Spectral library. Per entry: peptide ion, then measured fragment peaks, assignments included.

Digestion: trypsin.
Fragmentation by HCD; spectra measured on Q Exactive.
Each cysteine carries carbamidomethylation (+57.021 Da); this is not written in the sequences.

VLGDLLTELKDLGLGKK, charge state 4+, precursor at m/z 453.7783
127.050/13;
129.102/23 = y1-H2O;
130.086/4 = y1-NH3;
143.118/4 = internal-LG-CO;
145.061/5 = internal-GD-CO;
147.113/10 = y1;
171.113/7 = internal-LG;
173.056/8 = internal-GD;
185.165/71 = a2;
186.124/8 = internal-GK;
199.180/8 = internal-LL-CO;
201.123/9 = internal-DL-CO;
203.103/6 = internal-TE-CO;
213.160/20 = b2;
215.139/3 = internal-LT;
227.175/5 = internal-LL;
229.118/4 = internal-DL;
231.098/11 = internal-TE;
240.134/4;
242.186/3 = a3;
258.145/4;
275.208/3 = y2;
286.140/36 = internal-LGD;
308.213/5 = y6^2;
326.171/3 = internal-LTE-H2O;
332.229/11 = y3;
344.181/4 = internal-LTE;
353.219/6 = internal-ELK-H2O;
371.229/8 = internal-ELK;
385.208/9 = b4;
399.224/8 = internal-LGDL;
401.243/4 = y11^3;
429.774/7 = y8^2;
445.313/4 = y4;
470.298/5 = a5;
476.633/3 = y13^3;
486.316/22 = y9^2;
498.291/9 = b5;
502.335/14 = y5;
507.639/3;
528.315/3;
534.318/3;
541.832/16;
550.837/10 = y10^2;
571.676/3 = y16^3;
572.011/3 = y16^3 13C;
587.303/3;
592.356/7 = y11-H2O^2;
601.361/100 = y11^2;
615.419/13 = y6;
648.898/12 = y12-H2O^2;
657.903/67 = y12^2;
700.384/3;
705.441/7 = y13-H2O^2;
714.445/33 = y13^2;
730.445/18 = y7;
771.959/14 = y14^2;
791.465/5 = y15-H2O^2;
800.469/36 = y15^2;
858.540/12 = y8;
971.625/8 = y9;
985.517/6;
1100.664/4 = y10;
1201.716/5 = y11
Probability: 99%

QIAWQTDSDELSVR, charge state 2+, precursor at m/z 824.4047
120.081/11;
127.087/17;
129.066/8;
129.103/22;
136.076/14;
147.113/9;
159.092/63 = imm(W);
169.133/9;
173.129/8 = internal-LS-CO;
175.119/27 = y1;
187.087/8;
196.145/13;
197.129/25;
201.124/9 = internal-LS;
214.155/78 = a2;
224.139/14 = b2-H2O;
240.135/8;
242.150/50 = b2;
258.124/15 = internal-AW;
276.156/11;
295.177/21 = b3-H2O;
296.158/9 = b3-NH3;
313.187/54 = b3;
315.144/13 = internal-WQ;
361.219/18 = y3;
386.180/8 = internal-AWQ;
454.246/16;
474.304/12 = y4;
478.228/8;
482.241/19 = b4-NH3;
499.268/8 = b4;
545.256/10;
566.270/10 = y10-H2O^2;
603.355/18;
658.830/12;
659.309/9 = y11-H2O^2;
716.377/21;
718.375/10 = y6;
764.868/8;
772.366/18;
797.395/9;
802.740/14;
803.070/19;
803.408/20;
805.404/30 = y7;
806.384/31;
807.378/11;
814.396/31;
815.397/100 = precursor-H2O^2;
828.906/10;
920.432/31 = y8;
927.480/9;
942.466/8;
999.492/8;
1021.481/89 = y9;
1042.500/11;
1131.529/13 = y10-H2O;
1132.513/28 = y10-NH3;
1149.540/69 = y10;
1159.073/8;
1159.579/15;
1300.596/8;
1335.617/54 = y11;
1406.657/68 = y12
Probability: 99%

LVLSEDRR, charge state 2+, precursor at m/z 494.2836
70.066/46;
72.082/16 = imm(V);
74.061/3;
84.045/4 = imm(E-H2O);
84.082/14;
86.097/32 = imm(L/I);
88.040/3 = imm(D);
96.873/4;
101.072/5;
102.056/4 = imm(E);
105.067/3;
110.072/3;
112.088/3 = imm(R-NH3);
115.087/17;
120.081/6;
127.087/4;
129.066/2;
129.102/16;
130.087/5;
136.076/7;
143.082/9;
143.118/4;
147.113/9;
155.082/11;
158.093/2 = y1-NH3;
166.114/4;
173.129/3;
175.119/17 = y1;
185.165/22 = a2;
187.108/6;
197.129/5;
200.103/3;
201.124/4;
213.160/16 = b2;
216.098/6;
218.151/3;
232.141/2;
244.093/4;
331.220/17 = y2;
365.188/2;
388.207/9 = y6^2;
391.198/20;
423.197/100;
437.739/6 = y7^2;
441.265/25;
445.196/3 = internal-LSED;
461.751/9;
484.763/3;
485.268/4;
485.773/5 = precursor-NH3^2;
528.249/5;
645.304/3;
657.345/5 = b6;
662.328/3 = y5;
684.336/7;
688.379/2;
691.312/8;
748.334/21;
757.398/3 = y6-H2O;
758.385/7 = y6-NH3;
775.401/4 = y6;
781.388/5;
831.459/2;
845.381/6
Probability: 99%

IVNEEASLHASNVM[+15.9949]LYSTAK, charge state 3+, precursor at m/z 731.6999
171.077/9;
175.119/16;
185.165/100 = a2;
201.123/14 = y2-NH3;
213.160/40 = b2;
216.098/9;
219.080/15;
244.093/14;
247.075/27;
248.070/17;
303.178/9;
327.200/9 = b3;
346.143/15;
377.113/22;
402.247/15;
405.144/8;
406.229/11 = y4;
447.189/11;
448.147/9;
464.764/16;
475.248/8;
496.761/11;
497.265/19;
516.212/12;
518.223/7;
569.291/8 = y5;
630.363/9;
669.326/13 = y12^2;
675.342/14;
700.345/12;
717.390/47;
723.348/8;
769.388/10 = y14^2;
769.883/11 = y14^2 13C;
781.347/9;
789.415/18;
804.907/16 = y15^2;
812.418/8;
830.477/24;
831.454/9;
852.386/8;
869.429/23 = y16^2;
883.432/9;
928.521/71;
933.949/18 = y17^2;
945.503/45;
950.468/8;
957.477/9;
958.971/34 = y18-CH4SO^2;
982.459/17 = y18-NH3^2;
990.971/95 = y18^2;
992.491/16;
993.520/16;
1015.556/19;
1016.541/49;
1040.506/19 = y19^2;
1049.541/8;
1050.541/21;
1087.575/33;
1116.604/24;
1129.557/12 = y10;
1200.596/16 = y11;
1213.603/13;
1337.651/11 = y12
Probability: 99%